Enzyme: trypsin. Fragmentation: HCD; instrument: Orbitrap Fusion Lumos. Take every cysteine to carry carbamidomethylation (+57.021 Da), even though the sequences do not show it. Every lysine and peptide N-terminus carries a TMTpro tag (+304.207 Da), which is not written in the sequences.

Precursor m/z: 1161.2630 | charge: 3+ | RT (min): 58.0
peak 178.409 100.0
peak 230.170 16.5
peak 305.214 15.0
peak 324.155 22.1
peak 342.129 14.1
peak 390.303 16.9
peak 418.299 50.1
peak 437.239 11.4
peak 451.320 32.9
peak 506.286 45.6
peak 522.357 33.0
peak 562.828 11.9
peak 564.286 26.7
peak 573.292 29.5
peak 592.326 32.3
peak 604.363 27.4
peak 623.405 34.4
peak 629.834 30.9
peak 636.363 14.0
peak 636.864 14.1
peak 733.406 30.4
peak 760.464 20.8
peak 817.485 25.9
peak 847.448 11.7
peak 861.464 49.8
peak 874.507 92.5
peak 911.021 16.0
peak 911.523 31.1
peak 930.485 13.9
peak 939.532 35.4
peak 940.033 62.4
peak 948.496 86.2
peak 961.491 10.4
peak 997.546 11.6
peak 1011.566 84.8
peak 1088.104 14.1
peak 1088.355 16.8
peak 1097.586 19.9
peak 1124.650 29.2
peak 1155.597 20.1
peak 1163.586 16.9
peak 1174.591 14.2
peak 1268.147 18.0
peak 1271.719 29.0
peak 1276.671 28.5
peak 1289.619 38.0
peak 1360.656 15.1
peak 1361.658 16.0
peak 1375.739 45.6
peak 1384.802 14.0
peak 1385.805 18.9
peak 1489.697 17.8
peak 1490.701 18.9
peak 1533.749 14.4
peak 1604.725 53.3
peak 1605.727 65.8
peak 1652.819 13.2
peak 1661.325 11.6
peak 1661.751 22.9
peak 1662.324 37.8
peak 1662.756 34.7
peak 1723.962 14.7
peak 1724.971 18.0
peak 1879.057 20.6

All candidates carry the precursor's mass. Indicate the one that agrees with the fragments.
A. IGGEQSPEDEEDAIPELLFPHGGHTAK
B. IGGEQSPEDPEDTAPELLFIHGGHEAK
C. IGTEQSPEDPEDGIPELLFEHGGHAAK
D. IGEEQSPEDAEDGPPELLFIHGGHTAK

Best fit: D

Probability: 99%
Fragment assignments: tag ion (305.214), int. PPE (324.155), int. PED (342.129), a_1+ (390.303), b_1+ (418.299), int. PPEL (437.239), y_1+ (451.320), y_7++ (506.286), y_2+ (522.357), y_8++ (562.828), b_3+ (604.363), y_3+ (623.405), y_9++ (636.363), y_9++ M+1 (636.864), b_4+ (733.406), y_4+ (760.464), y_5+ (817.485), b_5+ (861.464), y_6+ (874.507), y_14++ (911.021), y_14++ M+1 (911.523), b_6-H2O+ (930.485), y_15++ (939.532), y_15++ M+1 (940.033), b_6+ (948.496), y_7+ (1011.566), y_8+ (1124.650), precursor-NH3+++ (1155.597), b_8+ (1174.591), y_9+ (1271.719), b_9+ (1289.619), b_10+ (1360.656), b_23++ (1361.658), y_10+ (1384.802), y_10+ M+1 (1385.805), b_11+ (1489.697), b_11+ M+1 (1490.701), b_12+ (1604.725), b_12+ M+1 (1605.727), b_13+ (1661.751), b_13+ M+1 (1662.756)